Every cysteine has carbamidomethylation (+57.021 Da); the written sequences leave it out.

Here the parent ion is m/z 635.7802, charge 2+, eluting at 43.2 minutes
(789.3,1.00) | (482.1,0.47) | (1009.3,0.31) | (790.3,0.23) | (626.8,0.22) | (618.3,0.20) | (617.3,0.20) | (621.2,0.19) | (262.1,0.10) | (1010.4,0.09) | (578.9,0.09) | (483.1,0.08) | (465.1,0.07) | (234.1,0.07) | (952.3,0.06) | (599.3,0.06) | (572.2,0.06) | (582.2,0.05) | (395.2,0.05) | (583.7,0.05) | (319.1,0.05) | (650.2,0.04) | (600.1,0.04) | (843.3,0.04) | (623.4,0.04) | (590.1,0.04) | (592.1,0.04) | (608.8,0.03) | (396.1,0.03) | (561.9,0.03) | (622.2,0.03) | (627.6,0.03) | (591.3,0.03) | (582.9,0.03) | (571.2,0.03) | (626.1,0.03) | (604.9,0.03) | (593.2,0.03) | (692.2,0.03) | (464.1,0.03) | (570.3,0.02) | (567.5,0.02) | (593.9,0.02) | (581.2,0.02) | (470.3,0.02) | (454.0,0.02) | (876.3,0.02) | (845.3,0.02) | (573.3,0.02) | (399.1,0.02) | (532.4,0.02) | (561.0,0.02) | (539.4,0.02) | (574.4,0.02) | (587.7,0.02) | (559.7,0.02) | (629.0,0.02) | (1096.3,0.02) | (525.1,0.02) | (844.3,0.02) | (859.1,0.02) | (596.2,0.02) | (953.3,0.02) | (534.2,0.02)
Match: NFGM(+31.99)PAPEGYR - 90%
Modified residues: dioxidation on M4; Monoisotopic mass: 1269.5448 Da; Precursor mass error: +0.8 ppm; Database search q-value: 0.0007; Order not shown by the fragments: P7-E8, G9-Y10
Annotation:
(789.3,1.00) <y(7)> | (482.1,0.47) <b(4)> | (1009.3,0.31) <y(9)> | (790.3,0.23) <y(7) iso1> | (626.8,0.22) <prec-H2O 2+> | (618.3,0.20) <?> | (617.3,0.20) <?> | (621.2,0.19) <y(5)> | (262.1,0.10) <b(2)> | (1010.4,0.09) <y(9) iso1> | (578.9,0.09) <y(10) 2+> | (483.1,0.08) <b(4) iso1> | (465.1,0.07) <b(4)-NH3> | (234.1,0.07) <a(2)> | (952.3,0.06) <y(8)> | (599.3,0.06) <?> | (572.2,0.06) <?> | (582.2,0.05) <?> | (395.2,0.05) <?> | (583.7,0.05) <?> | (319.1,0.05) <b(3)> | (650.2,0.04) <b(6)> | (600.1,0.04) <?> | (843.3,0.04) <?> | (623.4,0.04) <?> | (590.1,0.04) <?> | (592.1,0.04) <?> | (608.8,0.03) <?> | (396.1,0.03) <?> | (561.9,0.03) <?> | (622.2,0.03) <?> | (627.6,0.03) <?> | (591.3,0.03) <?> | (582.9,0.03) <?> | (571.2,0.03) <?> | (626.1,0.03) <?> | (604.9,0.03) <?> | (593.2,0.03) <?> | (692.2,0.03) <y(6)> | (464.1,0.03) <b(4)-H2O> | (570.3,0.02) <?> | (567.5,0.02) <?> | (593.9,0.02) <?> | (581.2,0.02) <?> | (470.3,0.02) <?> | (454.0,0.02) <a(4)> | (876.3,0.02) <b(8)> | (845.3,0.02) <?> | (573.3,0.02) <?> | (399.1,0.02) <?> | (532.4,0.02) <?> | (561.0,0.02) <?> | (539.4,0.02) <?> | (574.4,0.02) <?> | (587.7,0.02) <?> | (559.7,0.02) <?> | (629.0,0.02) <?> | (1096.3,0.02) <b(10)> | (525.1,0.02) <?> | (844.3,0.02) <?> | (859.1,0.02) <?> | (596.2,0.02) <?> | (953.3,0.02) <y(8) iso1> | (534.2,0.02) <?>

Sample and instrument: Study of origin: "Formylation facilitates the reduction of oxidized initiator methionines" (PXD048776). The material is from Escherichia coli. Recorded for this sample: method: C18 nanoLC, Orbitrap Fusion Lumos, positive mode, DDA CID. The digestion used trypsin. The experiment used CID for fragmentation. Fragment m/z values are accurate only to about 0.5.